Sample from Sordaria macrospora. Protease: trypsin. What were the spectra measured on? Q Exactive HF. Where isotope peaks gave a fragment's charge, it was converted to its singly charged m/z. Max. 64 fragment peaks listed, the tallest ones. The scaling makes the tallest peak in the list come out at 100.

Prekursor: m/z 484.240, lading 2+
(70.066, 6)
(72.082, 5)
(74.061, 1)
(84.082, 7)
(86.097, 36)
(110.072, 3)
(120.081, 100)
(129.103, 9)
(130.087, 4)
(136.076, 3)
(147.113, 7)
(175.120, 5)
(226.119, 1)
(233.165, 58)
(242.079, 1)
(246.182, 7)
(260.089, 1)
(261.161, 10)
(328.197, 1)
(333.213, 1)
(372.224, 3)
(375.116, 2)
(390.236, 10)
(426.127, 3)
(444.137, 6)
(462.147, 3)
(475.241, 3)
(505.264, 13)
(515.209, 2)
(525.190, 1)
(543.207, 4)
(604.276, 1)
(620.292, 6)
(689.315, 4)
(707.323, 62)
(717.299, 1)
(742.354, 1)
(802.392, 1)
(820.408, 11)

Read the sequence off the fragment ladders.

In neutral form, the 2+ precursor at m/z 484.240 has a mass of 966.465 Da.

y ions read from the C-terminal end; the starting point is water plus a proton (19.018):
y1 147.113: +128.095 = K
y2 246.182: +99.069 = V
y3 333.213: +87.031 = S
y4 390.236: +57.023 = G
y5 505.264: +115.028 = D
y6 620.292: +115.028 = D
y7 707.323: +87.031 = S
y8 820.408: +113.085 = L/I
From the end of the y ladder to the whole peptide (MH+): 147.06 = F

Spectrum assigned to FLSDDGSVK (calc. 966.466 Da). Note that the steps do not separate L from I.

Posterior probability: 99%
Peak labels:
  120.08 F immonium
  707.32 y7
  233.17 a2
  86.10 L/I immonium
  505.26 y5
  820.41 y8
  390.24 y4
  261.16 b2
  129.10 y1-H2O
  84.08 K-NH3 immonium
  147.11 y1
  246.18 y2
  620.29 y6
  72.08 V immonium
  130.09 y1-NH3
  689.32 y7-H2O
  475.24 prec-H2O 2+
  372.22 y4-H2O
  375.12 internal SDDG
  260.09 internal DGS
  802.39 y8-H2O
  333.21 y3
  242.08 internal DGS-H2O